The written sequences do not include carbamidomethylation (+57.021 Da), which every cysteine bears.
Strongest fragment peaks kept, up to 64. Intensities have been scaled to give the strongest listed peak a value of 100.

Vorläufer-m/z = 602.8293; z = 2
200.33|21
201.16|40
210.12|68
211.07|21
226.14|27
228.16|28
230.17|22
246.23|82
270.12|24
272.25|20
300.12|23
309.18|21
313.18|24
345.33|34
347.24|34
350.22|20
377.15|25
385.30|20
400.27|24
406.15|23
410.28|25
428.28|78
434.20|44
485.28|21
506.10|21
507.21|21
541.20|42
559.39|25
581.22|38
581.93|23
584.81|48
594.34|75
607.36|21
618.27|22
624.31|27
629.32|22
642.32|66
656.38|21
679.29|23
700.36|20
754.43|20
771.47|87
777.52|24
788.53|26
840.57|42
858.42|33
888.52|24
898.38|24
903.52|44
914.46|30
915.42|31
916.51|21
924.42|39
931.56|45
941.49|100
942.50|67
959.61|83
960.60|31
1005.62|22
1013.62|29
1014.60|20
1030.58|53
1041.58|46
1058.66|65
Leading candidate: [+43.0058]-RLDITESTVK [medium, 80%]; else another sequence or form [very low, 20%]
Matched peaks:
mz,ion
246.23,y_2
347.24,y_3
434.20,y_4
777.52,y_7
1005.62,y_9
200.33,b_1
313.18,b_2
428.28,b_3
541.20,b_4
642.32,b_5
771.47,b_6
858.42,b_7
959.61,b_8
1058.66,b_9
228.16,y_2-H2O
410.28,b_3-H2O
624.31,b_5-H2O
754.43,b_6-NH3
941.49,b_8-H2O
400.27,a_3
942.50,b_8-H2O isotope
960.60,b_8 isotope

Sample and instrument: Digestion enzyme: trypsin. Fragmentation: HCD. MS2 resolution: low (0.5 m/z tolerance).